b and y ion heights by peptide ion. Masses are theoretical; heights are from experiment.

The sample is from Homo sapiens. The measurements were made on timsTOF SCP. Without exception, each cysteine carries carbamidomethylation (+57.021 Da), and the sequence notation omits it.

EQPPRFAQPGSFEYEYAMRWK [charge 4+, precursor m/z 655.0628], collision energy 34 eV
258.108 32 b(2)
333.192 42 y(2)
346.189 20 y(5)^2
355.161 5 b(3)
427.721 22 y(6)^2
489.293 26 y(3)
492.242 9 y(7)^2
573.774 45 y(8)^2
598.296 20 b(11)^2
608.315 48 b(5)
620.334 57 y(4)
638.295 32 y(9)^2
691.371 100 y(5)
711.829 46 y(10)^2
736.352 30 b(13)^2
755.345 47 y(11)^2
755.383 19 b(6)
783.856 23 y(12)^2
832.382 62 y(13)^2
854.434 73 y(6)
954.479 15 b(8)
983.477 25 y(7)
1132.041 16 y(18)^2
1146.540 27 y(8)
1275.583 15 y(9)

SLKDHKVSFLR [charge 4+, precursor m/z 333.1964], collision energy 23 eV
288.203 75 y(2)
522.303 66 y(4)
581.304 37 b(5)
621.372 63 y(5)
749.467 100 y(6)
886.526 80 y(7)

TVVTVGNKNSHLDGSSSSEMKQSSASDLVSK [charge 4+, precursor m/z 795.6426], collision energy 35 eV
201.123 68 b(2)
234.145 44 y(2)
300.192 68 b(3)
401.239 78 b(4)
446.297 33 y(4)
569.304 49 b(11)^2
575.309 100 y(11)^2
625.846 20 b(12)^2
640.829 40 y(12)^2
648.356 7 y(6)
719.393 53 y(7)
792.383 52 y(15)^2
806.425 47 y(8)
835.899 86 y(16)^2
842.418 64 b(17)^2
893.457 44 y(9)
907.925 31 y(18)^2
950.456 71 b(19)^2
965.439 46 y(19)^2
1015.976 51 b(20)^2
1021.516 32 y(10)
1149.611 8 y(11)

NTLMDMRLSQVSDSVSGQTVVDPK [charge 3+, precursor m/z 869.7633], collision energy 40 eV
216.098 37 b(2)
244.166 100 y(2)
329.182 39 b(3)
359.193 63 y(3)
458.261 57 y(4)
460.222 36 b(4)
531.757 10 b(9)^2
557.329 32 y(5)
645.321 51 b(11)^2
658.377 38 y(6)
688.837 67 b(12)^2
706.290 72 b(6)
709.362 23 y(14)^2
746.350 44 b(13)^2
786.436 43 y(7)
789.866 57 b(14)^2
843.457 44 y(8)
862.391 24 b(7)
873.449 32 y(17)^2
882.916 80 b(16)^2
930.489 70 y(9)
975.475 8 b(8)
1062.507 51 b(9)
1116.589 10 y(11)
1190.566 28 b(10)
1196.596 60 y(22)^2
1231.616 23 y(12)
1289.634 8 b(11)

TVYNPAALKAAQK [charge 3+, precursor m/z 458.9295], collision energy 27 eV
275.171 38 y(2)
346.208 47 y(3)
365.235 36 y(7)^2
400.753 60 y(8)^2
417.246 31 y(4)
449.279 100 y(9)^2
506.301 52 y(10)^2
515.290 37 b(10)^2
545.341 39 y(5)
587.833 15 y(11)^2
658.425 30 y(6)
717.357 34 b(7)
729.462 89 y(7)
800.499 31 y(8)
897.552 45 y(9)

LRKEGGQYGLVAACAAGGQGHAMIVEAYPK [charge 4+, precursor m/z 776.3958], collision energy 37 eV
244.166 100 y(2)
398.287 42 b(3)
407.229 58 y(3)
466.751 92 b(8)^2
478.266 26 y(4)
495.262 63 b(9)^2
527.330 39 b(4)
551.804 60 b(10)^2
579.802 73 y(10)^2
584.352 35 b(5)
601.338 90 b(11)^2
607.309 26 y(5)
608.313 73 y(11)^2
636.857 56 b(12)^2
641.373 49 b(6)
672.375 46 b(13)^2
700.853 69 y(13)^2
706.377 68 y(6)
729.364 86 y(14)^2
752.390 71 b(14)^2
764.883 9 y(15)^2
769.432 16 b(7)
787.909 59 b(15)^2
800.401 74 y(16)^2
819.461 64 y(7)
880.416 41 y(17)^2
915.935 29 y(18)^2
932.495 54 b(8)
951.453 70 y(19)^2
989.516 48 b(9)
1021.539 39 y(9)
1102.600 33 b(10)

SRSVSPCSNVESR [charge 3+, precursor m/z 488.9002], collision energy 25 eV
244.140 26 b(2)
262.151 26 y(2)
307.666 41 b(6)^2
331.172 26 b(3)
387.682 48 b(7)^2
391.194 60 y(3)
426.187 56 y(7)^2
430.241 26 b(4)
431.198 31 b(8)^2
474.714 61 y(8)^2
490.262 28 y(4)
517.273 100 b(5)
537.753 29 b(10)^2
604.305 40 y(5)
689.331 8 y(12)^2
691.337 41 y(6)
851.368 17 y(7)
861.388 29 b(8)
975.431 19 b(9)

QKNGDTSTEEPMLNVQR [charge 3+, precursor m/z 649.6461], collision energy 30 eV
303.178 40 y(2)
322.654 44 b(6)^2
371.204 29 b(3)
380.710 39 y(6)^2
402.246 34 y(3)
428.225 7 b(4)
429.237 69 y(7)^2
481.215 32 b(9)^2
493.758 43 y(8)^2
516.289 45 y(4)
543.252 23 b(5)
545.736 51 b(10)^2
594.262 35 b(11)^2
629.373 100 y(5)
644.300 40 b(6)
731.332 17 b(7)
760.413 19 y(6)
832.380 11 b(8)
857.466 59 y(7)
886.910 42 b(16)^2
961.422 19 b(9)
986.509 50 y(8)
1090.465 21 b(10)

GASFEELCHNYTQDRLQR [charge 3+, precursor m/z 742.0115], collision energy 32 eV
363.166 24 b(4)
408.228 51 y(6)^2
416.262 30 y(3)
458.752 70 y(7)^2
492.209 8 b(5)
540.283 76 y(8)^2
572.363 42 y(4)
597.305 58 y(9)^2
621.251 100 b(6)
665.834 56 y(10)^2
745.849 72 y(11)^2
802.392 53 y(12)^2
866.913 61 y(13)^2
931.434 57 y(14)^2
1004.968 67 y(15)^2
1048.484 36 y(16)^2

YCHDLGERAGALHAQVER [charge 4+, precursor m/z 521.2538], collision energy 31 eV
345.139 88 b(5)^2
370.196 81 y(6)^2
403.230 95 y(3)
490.767 79 y(9)^2
531.289 56 y(4)
602.326 47 y(5)
739.385 56 y(6)
753.910 81 y(14)^2
811.424 100 y(15)^2
923.506 23 y(8)

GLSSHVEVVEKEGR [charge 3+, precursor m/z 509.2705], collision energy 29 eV
232.140 34 y(2)
359.198 46 y(6)^2
361.183 51 y(3)
408.732 41 y(7)^2
473.254 66 y(8)^2
482.236 53 b(5)
489.278 100 y(4)
522.788 33 y(9)^2
581.304 20 b(6)
583.314 36 b(11)^2
591.317 59 y(10)^2
618.321 62 y(5)
634.833 52 y(11)^2
678.349 87 y(12)^2
710.347 20 b(7)
717.389 25 y(6)
809.415 22 b(8)
816.457 23 y(7)
945.500 34 y(8)

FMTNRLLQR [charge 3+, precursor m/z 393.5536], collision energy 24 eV
303.178 35 y(2)
400.248 80 y(6)^2
416.262 15 y(3)
450.772 100 y(7)^2
516.293 48 y(8)^2
529.346 45 y(4)
763.392 23 b(6)

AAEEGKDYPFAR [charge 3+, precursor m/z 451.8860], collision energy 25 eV
393.224 100 y(3)
490.277 76 y(4)
541.767 56 y(9)^2
653.341 60 y(5)
701.310 81 b(7)

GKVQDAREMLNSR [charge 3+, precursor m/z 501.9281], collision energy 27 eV
262.151 31 y(2)
285.192 24 b(3)
488.753 81 y(8)^2
489.278 60 y(4)
528.278 13 b(5)
546.267 100 y(9)^2
610.296 67 y(10)^2
620.318 48 y(5)
659.830 38 y(11)^2
665.333 71 b(12)^2